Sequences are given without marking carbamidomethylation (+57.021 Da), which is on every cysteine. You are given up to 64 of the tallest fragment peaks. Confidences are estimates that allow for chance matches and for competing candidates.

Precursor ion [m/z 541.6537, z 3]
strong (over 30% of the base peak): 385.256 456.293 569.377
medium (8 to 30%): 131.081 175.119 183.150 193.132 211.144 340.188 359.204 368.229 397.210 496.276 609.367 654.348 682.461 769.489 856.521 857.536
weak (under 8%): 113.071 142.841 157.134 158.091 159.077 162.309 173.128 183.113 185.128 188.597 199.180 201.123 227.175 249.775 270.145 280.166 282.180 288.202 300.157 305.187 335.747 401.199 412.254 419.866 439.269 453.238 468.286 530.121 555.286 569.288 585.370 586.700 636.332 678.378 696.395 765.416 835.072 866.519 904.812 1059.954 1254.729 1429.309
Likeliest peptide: ASPLQ(+0.98)GVLSSLLAPLR
Estimated confidence: 95%
Next best: none close
Modifications: deamidation on Q5 | Molecular formula: C73H127N19O22 | Error: -0.6 ppm | Explained intensity: 77% | Bonds covered: 11 of 15 | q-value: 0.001
Fragment matches: 131.081 -> a2 | 157.134 -> LA-28 internal | 158.091 -> y1-17 | 159.077 -> b2 | 173.128 -> LS-28 internal | 175.119 -> y1 | 183.113 -> LS-18 internal | 183.150 -> PL-28 internal | 185.128 -> LA internal | 193.132 -> y3^2 | 199.180 -> LL-28 internal | 201.123 -> LS internal | 211.144 -> PL internal | 227.175 -> LL internal | 282.180 -> LAP internal | 288.202 -> y2 | 300.157 -> LQ(+0.98)G internal | 340.188 -> PLQ(+0.98) internal | 368.229 -> y3-17 | 385.256 -> y3 | 397.210 -> PLQ(+0.98)G internal | 439.269 -> y4-17 | 456.293 -> y4 | 496.276 -> PLQ(+0.98)GV internal | 569.377 -> y5 | 636.332 -> b7-18 | 654.348 -> b7 | 682.461 -> y6 | 769.489 -> y7 | 856.521 -> y8 | 1254.729 -> y12

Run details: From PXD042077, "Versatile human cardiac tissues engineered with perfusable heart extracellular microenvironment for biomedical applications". In terms of species, the sample is from Sus scrofa domesticus. Sample details: material: decellularized heart extracellular matrix hydrogel. The proteins underwent trypsin digestion. These are HCD spectra acquired on Q Exactive HF.